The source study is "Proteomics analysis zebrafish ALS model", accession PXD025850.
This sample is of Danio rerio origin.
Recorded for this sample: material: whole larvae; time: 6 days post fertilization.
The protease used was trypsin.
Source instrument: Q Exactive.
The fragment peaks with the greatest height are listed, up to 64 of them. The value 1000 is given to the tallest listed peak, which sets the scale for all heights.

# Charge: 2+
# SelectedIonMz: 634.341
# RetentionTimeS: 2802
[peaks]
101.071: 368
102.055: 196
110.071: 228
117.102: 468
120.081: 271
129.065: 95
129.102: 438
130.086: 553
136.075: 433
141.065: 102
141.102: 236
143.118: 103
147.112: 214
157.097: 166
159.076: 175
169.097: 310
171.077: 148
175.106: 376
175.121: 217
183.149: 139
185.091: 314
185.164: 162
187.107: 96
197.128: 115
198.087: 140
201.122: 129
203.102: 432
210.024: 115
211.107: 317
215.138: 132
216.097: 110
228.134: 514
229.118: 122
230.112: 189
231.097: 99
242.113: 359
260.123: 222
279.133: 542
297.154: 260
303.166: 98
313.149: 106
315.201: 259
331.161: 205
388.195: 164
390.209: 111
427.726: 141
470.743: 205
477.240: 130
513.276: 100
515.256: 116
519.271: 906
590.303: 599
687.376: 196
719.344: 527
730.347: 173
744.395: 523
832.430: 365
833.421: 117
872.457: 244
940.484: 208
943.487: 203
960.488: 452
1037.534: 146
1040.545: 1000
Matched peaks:
ion	m/z
y11	1040.545
y8	744.395
b2	228.134
imm Q	101.071
b2-NH3	211.107
int QPA	297.154
y9	872.457
y1	175.121
y10	943.487
y7	687.376
y9-H2O²⁺	427.726
int GGT-H2O	198.087
y5	477.240
y4	390.209
int GGT	216.097
Candidate peptides:
  VQPAQGPLSGGTR	0.99
Formula: C53H90N18O18 | Theoretical neutral mass: 1266.6680 Da | Share of listed intensity explained: 26% | Bonds covered: 8 of 12 | Source protein: Plexin-A1 (plxna1a, A0A8M6Z3W4) | Protein's organism: Danio rerio | Precursor neutral mass: 1266.667 Da